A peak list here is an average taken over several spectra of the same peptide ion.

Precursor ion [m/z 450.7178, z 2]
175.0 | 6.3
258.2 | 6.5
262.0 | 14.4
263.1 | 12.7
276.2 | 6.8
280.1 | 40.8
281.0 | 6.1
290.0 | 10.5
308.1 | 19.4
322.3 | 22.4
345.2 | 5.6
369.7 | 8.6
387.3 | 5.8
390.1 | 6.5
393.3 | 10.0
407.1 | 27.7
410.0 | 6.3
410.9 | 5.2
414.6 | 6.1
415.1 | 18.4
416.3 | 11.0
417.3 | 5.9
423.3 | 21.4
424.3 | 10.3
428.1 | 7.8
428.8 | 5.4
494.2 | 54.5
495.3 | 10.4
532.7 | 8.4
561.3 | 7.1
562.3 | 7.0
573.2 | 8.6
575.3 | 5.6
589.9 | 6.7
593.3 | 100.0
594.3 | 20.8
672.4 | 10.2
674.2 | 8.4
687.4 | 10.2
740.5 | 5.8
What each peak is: 276.2 y2; 423.3 y3; 494.2 y4; 593.3 y5; 740.5 y6; 308.1 b2; 407.1 b3; 258.2 y2-18; 575.3 y5-18; 290.0 b2-18; 390.1 b3-17; 280.1 a2; 495.3 y4 isotope; 594.3 y5 isotope
Peptide: C(cam)FVAFEK, 99%
Chemical formula: C42H61N9O11S | Bonds covered: 5 of 6 | Source protein: N-terminal acetyltransferase B complex subunit arm1 (arm1, Q9Y809) | Location: 366-372 | Species: Schizosaccharomyces pombe

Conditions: The sample analysed here came from Schizosaccharomyces pombe. Peptides were fragmented with CID. MS2 resolution: low (0.5 m/z tolerance).